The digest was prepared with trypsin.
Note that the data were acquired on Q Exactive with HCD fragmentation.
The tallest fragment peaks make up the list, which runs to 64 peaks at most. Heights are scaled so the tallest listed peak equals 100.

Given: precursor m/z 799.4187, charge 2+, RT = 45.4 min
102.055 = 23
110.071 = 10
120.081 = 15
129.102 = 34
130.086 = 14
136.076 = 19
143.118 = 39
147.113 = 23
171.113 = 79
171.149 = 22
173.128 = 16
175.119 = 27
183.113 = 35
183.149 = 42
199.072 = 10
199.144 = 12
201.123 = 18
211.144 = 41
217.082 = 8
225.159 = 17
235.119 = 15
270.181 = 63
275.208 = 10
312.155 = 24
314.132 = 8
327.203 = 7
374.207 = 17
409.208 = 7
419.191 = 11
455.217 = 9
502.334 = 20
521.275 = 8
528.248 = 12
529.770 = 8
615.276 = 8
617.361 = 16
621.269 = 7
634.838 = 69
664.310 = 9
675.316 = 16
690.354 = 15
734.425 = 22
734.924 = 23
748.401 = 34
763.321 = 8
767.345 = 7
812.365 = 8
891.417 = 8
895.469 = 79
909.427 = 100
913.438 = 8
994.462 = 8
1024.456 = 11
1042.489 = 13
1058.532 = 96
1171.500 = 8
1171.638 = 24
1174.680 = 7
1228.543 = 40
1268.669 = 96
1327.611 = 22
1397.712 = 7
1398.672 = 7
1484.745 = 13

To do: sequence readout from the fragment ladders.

The 2+ precursor at m/z 799.4187 corresponds to a neutral mass of 1596.823 Da.

y series | from C-terminus | start H2O + H+ (19.018):
y1 147.113: +128.095 = K
y2 275.208: +128.095 = K
y4 502.334: +227.126 = tentatively A + R, or L/I + N, or Q + V, order unknown
y5 617.361: +115.027 = D
y6 748.401: +131.040 = M
y7 895.469: +147.068 = F
y8 1058.532: +163.063 = Y
y10 1268.669: +210.137 = tentatively L/I + P, order unknown
y11 1397.712: +129.043 = E
y12 1484.745: +87.033 = S
The last y ion falls 113.09 short of MH+, which corresponds to L/I

Combined: LSE<gap 210.137>YFMD<gap 227.126>KK. These steps give only the mass of each gap. L = Leu or Ile.

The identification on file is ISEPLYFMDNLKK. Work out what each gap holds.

Gap 210.137 -> PL (210.137)
Gap 227.126 -> NL (227.127)
Its calculated mass is 1596.822 Da, and the precursor gives 1596.823.

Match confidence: 99%
Peak annotations: E immonium (102.055) | F immonium (120.081) | y1-H2O (129.102) | y1-NH3 (130.086) | Y immonium (136.076) | y1 (147.113) | a2 (173.128) | b2-H2O (183.113) | internal PL-CO (183.149) | internal SE-H2O (199.072) | b2 (201.123) | internal PL (211.144) | internal SE (217.082) | y2 (275.208) | b3-H2O (312.155) | internal SEP (314.132) | internal PLY (374.207) | b4-H2O (409.208) | y4 (502.334) | internal PLYF (521.275) | y8++ (529.770) | y5 (617.361) | y10++ (634.838) | y11-H2O++ (690.354) | y6 (748.401) | internal PLYFMD (767.345) | y7 (895.469) | y8 (1058.532) | y10 (1268.669) | y11 (1397.712) | y12 (1484.745)
Another precursor seems to contribute: AVVVGFDPHFSYMK, charge 2, m/z 798.90; its peaks: b2 (171.113) | b3 (270.181) | y4 (528.248) | y5 (675.316) | y7 (909.427) | y8 (1024.456) | y10 (1228.543) | y11 (1327.611)